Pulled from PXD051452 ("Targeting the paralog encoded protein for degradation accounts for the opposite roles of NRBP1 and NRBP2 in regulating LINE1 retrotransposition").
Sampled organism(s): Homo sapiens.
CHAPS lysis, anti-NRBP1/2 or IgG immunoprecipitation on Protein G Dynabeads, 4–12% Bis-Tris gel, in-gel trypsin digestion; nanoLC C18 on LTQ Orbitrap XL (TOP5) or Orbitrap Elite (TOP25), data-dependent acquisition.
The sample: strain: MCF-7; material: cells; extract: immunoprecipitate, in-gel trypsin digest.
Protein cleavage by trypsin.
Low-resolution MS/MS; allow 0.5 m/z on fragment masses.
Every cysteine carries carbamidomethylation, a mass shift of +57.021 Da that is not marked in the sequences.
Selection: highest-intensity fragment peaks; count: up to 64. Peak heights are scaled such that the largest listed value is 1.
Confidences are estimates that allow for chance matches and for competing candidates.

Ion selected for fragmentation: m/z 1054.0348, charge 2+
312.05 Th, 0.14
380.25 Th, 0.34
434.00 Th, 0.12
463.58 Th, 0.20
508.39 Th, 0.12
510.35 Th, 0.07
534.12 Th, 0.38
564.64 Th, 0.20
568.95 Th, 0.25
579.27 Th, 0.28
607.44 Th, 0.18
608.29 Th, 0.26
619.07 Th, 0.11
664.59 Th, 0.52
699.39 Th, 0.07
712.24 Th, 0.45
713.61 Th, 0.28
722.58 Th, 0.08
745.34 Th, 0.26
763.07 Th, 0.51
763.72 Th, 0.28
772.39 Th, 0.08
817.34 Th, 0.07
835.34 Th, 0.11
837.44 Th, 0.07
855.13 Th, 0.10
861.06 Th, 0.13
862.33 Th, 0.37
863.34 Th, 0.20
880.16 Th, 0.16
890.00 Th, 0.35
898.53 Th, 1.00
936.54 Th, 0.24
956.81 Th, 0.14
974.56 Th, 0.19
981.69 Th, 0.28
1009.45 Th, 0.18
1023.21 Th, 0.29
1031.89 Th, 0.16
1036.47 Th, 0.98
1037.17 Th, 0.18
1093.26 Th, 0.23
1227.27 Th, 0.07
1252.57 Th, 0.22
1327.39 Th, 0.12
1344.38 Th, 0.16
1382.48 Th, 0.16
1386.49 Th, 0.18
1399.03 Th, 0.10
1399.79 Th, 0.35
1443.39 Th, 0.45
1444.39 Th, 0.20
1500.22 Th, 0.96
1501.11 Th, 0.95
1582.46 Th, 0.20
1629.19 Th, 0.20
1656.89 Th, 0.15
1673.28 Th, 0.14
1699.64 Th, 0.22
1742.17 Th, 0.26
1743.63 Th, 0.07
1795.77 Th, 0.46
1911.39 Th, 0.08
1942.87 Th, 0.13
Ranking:
- [Delta:H(2)C(2)]-VADPVVTFCETVVETSSLK, 85%
Modified residues: an acetaldehyde adduct on the N-terminus | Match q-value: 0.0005 | Order taken from the database: V1-D3, P4-V5, C9-T11, E14-T15, S16-K19
Ions assigned: 312.05 [b3] | 434.00 [y4] | 508.39 [b5] | 579.27 [a6] | 607.44 [b6] | 664.59 [y6] | 745.34 [y7-H2O] | 763.07 [y7] | 837.44 [b8-H2O] | 862.33 [y8] | 863.34 [y8 iso1] | 898.53 [y16²⁺] | 1252.57 [y11] | 1399.79 [y12] | 1795.77 [y16] | 1942.87 [b18-H2O]